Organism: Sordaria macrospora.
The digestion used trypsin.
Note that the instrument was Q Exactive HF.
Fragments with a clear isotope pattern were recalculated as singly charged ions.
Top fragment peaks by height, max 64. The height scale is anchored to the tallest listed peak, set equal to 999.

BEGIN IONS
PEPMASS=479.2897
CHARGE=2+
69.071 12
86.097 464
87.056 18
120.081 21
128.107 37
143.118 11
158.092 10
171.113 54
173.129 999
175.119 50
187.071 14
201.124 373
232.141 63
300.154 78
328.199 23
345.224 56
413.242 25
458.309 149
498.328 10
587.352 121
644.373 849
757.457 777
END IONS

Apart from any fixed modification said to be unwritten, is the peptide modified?
Negative.

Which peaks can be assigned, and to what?
173.129 a2; 644.373 y6; 757.457 y7; 86.097 imm L/I; 201.124 b2; 458.309 y4; 587.352 y5; 300.154 int IGE; 232.141 y2; 345.224 y3; 171.113 int IG; 175.119 y1; 413.242 int IIGE; 328.199 y3-NH3; 187.071 int GE; 143.118 int IG-CO; 158.092 y1-NH3

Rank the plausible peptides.
SIIGELLGR
Confidence: very strong

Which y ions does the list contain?
y1, y2, y3, y4, y5, y6 and y7.